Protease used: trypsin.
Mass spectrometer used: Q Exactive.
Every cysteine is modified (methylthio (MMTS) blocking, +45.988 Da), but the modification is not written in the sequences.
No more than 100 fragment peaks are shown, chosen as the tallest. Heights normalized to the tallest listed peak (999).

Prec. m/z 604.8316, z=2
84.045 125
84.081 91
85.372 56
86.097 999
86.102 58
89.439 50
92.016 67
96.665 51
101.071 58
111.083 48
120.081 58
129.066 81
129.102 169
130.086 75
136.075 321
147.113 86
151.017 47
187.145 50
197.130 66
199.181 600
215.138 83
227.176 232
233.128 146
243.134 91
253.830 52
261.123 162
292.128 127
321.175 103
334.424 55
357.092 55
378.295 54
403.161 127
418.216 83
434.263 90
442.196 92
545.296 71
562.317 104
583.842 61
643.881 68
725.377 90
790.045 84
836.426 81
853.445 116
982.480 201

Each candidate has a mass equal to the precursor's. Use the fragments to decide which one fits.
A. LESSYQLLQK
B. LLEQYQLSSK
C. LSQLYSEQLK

Candidate B: LLEQYQLSSK. How many b and y ions does each candidate match? 2 for A, 8 for B and 1 for C.

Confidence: 0.99
Peaks accounted for: 84.045 = immonium E-18; 84.081 = immonium K-17; 86.097 = immonium L/I; 101.071 = immonium Q; 129.102 = y1-18; 130.086 = y1-17; 136.075 = immonium Y; 147.113 = y1; 199.181 = a2; 215.138 = int(LE-28); 227.176 = b2; 243.134 = int(LE); 292.128 = int(QY); 321.175 = y3; 418.216 = y7-18^2; 434.263 = y4; 545.296 = y5-17; 562.317 = y5; 725.377 = y6; 836.426 = y7-17; 853.445 = y7; 982.480 = y8